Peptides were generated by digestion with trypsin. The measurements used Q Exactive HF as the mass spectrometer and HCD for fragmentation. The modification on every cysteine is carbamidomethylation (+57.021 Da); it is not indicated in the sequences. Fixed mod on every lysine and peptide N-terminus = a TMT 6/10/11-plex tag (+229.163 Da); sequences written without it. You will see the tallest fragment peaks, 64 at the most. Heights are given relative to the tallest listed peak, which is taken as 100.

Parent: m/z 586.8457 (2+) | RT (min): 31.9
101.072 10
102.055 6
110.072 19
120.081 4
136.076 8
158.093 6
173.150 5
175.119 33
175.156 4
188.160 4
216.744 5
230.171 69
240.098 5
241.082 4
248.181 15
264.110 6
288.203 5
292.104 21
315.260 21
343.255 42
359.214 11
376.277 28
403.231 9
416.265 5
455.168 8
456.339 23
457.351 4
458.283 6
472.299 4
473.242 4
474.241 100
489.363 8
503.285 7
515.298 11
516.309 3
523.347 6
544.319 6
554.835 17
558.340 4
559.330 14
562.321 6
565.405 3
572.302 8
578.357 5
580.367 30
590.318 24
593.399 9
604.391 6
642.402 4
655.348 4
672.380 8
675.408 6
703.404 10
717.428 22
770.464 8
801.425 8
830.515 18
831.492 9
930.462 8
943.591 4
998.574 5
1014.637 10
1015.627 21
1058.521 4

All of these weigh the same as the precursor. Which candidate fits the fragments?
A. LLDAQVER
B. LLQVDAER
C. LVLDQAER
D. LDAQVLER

A

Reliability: strong, 95%
Peak labels:
* 230.17 = tag ion
* 343.26 = b1
* 175.12 = y1
* 456.34 = b2
* 315.26 = a1
* 101.07 = Imm-Q
* 403.23 = y3
* 770.46 = b5
* 102.06 = Imm-E
* 158.09 = y1-NH3
* 998.57 = b7
* 642.40 = b4
Probably mixed in: ICSLQEEQQQLR [z=3] - y2 288.20, y3 416.27, b2 503.29, y4 544.32, b3 590.32, y5 672.38, b4 703.40, y6 801.43, y7 930.46, y8 1058.52